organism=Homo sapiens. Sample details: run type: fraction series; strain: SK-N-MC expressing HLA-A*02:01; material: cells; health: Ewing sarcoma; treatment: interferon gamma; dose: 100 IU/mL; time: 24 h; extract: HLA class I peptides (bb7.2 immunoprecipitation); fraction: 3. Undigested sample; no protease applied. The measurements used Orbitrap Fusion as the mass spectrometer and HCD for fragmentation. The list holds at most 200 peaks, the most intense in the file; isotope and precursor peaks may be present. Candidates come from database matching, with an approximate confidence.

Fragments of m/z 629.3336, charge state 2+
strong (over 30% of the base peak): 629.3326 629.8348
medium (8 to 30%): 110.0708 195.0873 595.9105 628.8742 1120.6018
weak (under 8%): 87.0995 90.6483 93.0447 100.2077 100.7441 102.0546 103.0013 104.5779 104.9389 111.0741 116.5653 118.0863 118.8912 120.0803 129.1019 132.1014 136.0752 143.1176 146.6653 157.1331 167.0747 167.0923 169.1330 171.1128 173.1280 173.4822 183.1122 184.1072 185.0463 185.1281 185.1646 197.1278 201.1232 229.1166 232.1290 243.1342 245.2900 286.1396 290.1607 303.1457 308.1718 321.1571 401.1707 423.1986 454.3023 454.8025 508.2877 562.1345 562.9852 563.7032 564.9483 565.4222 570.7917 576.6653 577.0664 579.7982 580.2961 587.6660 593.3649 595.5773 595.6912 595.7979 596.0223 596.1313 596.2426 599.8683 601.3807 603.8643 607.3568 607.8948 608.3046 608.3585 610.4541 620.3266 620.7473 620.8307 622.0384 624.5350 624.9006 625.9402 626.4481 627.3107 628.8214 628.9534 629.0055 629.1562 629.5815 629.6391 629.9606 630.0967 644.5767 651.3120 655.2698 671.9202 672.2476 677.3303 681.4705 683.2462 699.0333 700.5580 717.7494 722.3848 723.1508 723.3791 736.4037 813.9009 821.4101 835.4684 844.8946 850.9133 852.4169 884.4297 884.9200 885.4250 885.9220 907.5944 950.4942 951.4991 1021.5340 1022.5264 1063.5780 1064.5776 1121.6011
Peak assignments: 118.0863 -> y1 +V | 607.3568 -> y5 | 722.3848 -> y6 +D | 835.4684 -> y7 +I | 950.4942 -> y8 +D | 1063.5780 -> y9 +L | 1120.6018 -> y10 +G | 195.0873 -> b2 +HG | 308.1718 -> b3 +L | 423.1986 -> b4 +D | 651.3120 -> b6 +ID | 821.4101 -> b8 +GI | 570.7917 -> b10²⁺ +YR | 290.1607 -> b3-H2O | 167.0923 -> a2 | 620.3266 -> prec-H2O²⁺ | 629.3326 -> prec²⁺ | 286.1396 -> int. GLD | 110.0708 -> Imm-H | 136.0752 -> Imm-Y | 111.0741 -> Imm-H iso1 | 608.3585 -> y5 iso1 | 629.8348 -> prec²⁺ iso1 | 951.4991 -> y8 iso1 | 1064.5776 -> y9 iso1 | 1121.6011 -> y10 iso1
First choice: HGLDIDGIYRV
Certainty: confident
PTMs: none; Chemical formula: C56H88N16O17; Matched intensity: 60%; Backbone bonds with an ion: 8 of 10; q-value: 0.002; Protein's organism: Homo sapiens; Order taken from the database: G7-I8, Y9-R10